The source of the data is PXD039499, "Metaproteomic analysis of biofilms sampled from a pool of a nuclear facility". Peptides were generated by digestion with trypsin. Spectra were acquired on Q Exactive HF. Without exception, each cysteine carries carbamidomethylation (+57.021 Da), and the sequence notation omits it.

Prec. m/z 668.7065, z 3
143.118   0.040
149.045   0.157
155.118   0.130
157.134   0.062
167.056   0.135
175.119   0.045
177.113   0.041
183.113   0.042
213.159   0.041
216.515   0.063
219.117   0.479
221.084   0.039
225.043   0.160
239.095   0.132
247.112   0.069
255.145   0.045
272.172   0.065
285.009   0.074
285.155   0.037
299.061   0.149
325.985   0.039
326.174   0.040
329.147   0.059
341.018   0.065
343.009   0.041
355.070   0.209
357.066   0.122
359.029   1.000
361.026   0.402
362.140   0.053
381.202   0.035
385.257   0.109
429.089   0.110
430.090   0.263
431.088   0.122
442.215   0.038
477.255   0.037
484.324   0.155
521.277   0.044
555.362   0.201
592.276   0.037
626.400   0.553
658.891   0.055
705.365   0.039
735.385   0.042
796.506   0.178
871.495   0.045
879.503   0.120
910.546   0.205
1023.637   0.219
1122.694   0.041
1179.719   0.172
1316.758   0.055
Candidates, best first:
1) M(ox)VDVNIHGVLNGIAAVLPR, probability 99%
Mods: oxidation on M1 | Precursor error: -0.5 ppm | Intensity explained: 43% | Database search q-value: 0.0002 | Measured neutral mass: 2003.098 Da
Fragment assignments:
626.400 y6
219.117 a2
1023.637 y10
910.546 y9
555.362 y5
796.506 y8
1179.719 y12
484.324 y4
879.503 y17 2+
385.257 y3
247.112 b2
272.172 y2
329.147 DVN internal
658.891 y13 2+
362.140 b3
175.119 y1
255.145 y2-NH3
183.113 b2-CH4SO
1122.694 y11
213.159 VL internal
285.155 LNG internal